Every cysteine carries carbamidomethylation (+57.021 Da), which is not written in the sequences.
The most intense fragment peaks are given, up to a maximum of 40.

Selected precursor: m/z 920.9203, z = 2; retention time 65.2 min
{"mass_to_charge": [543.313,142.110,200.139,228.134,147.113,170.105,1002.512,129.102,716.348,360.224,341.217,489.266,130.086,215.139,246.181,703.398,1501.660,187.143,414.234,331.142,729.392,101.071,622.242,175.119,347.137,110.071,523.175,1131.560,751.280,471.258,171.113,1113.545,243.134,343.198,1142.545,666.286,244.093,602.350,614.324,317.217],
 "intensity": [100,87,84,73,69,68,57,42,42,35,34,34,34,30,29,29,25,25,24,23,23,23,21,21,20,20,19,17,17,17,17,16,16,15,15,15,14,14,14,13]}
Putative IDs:
1. AMQIIEM(+15.99)YEPDEDLK, 55%
2. KM(+15.99)EDSVGCLETAEEVK, 10%
Observed mass: 1839.826 Da
Assignments (best match): imm. Q (101.071) | y1-H2O (129.102) | y1-NH3 (130.086) | y1 (147.113) | b3 (331.142) | y6 (716.348)
Probable second peptide in the scan: NLIDEDGNNQWPEGLK [z=2] - b2 (228.134) | y3 (317.217) | b3 (341.217) | y5 (543.313) | y6 (729.392) | y13 (1501.660)

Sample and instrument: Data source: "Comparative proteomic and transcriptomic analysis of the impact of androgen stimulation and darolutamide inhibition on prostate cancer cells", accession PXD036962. The sample was prepared from Homo sapiens. Experimental condition: strain: VCaP; material: prostate cancer cell line. The protein sample was treated with trypsin for digestion. Instrument and fragmentation method: Q Exactive Plus, HCD.